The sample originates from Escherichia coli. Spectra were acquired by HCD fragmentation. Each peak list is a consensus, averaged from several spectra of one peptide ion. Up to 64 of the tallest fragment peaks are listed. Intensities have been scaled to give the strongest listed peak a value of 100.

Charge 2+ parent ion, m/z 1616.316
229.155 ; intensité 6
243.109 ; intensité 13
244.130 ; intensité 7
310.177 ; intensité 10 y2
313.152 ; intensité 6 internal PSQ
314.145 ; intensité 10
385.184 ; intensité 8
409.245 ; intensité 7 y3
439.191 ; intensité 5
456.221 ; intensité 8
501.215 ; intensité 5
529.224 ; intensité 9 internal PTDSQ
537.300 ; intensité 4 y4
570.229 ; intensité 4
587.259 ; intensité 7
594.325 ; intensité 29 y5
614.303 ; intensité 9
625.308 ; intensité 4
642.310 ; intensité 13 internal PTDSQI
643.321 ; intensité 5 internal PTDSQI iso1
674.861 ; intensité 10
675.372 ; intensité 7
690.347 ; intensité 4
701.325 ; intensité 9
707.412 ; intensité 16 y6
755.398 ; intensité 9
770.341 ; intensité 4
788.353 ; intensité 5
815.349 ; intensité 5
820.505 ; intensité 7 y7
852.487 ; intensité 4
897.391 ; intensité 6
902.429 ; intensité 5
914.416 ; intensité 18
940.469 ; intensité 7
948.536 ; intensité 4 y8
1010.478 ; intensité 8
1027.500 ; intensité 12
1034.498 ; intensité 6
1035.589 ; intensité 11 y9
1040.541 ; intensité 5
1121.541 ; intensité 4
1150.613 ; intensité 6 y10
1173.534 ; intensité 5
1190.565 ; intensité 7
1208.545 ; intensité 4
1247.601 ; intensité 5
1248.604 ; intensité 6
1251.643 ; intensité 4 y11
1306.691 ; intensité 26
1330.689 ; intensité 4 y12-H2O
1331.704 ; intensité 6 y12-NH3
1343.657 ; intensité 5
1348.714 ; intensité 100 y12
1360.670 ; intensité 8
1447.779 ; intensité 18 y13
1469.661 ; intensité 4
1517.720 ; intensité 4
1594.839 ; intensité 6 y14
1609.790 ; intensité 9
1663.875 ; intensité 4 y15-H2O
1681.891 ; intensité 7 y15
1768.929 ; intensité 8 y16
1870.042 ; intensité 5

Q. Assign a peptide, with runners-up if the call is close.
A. NVIYGISSPSQGM[Oxidation]LSSFVPTDSQIIGQVYK (98%)

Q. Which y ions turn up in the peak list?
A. y2, y3, y4, y5, y6, y7, y8, y9, y10, y11, y12, y13, y14, y15 and y16.

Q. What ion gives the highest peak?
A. For m/z 1348.714, the assignment is y12: the last 12 residues (PTDSQIIGQVYK), charge 1+.

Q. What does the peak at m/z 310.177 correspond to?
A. Ion y2 is the peak at m/z 310.177: the last 2 residues (YK), charge 1+.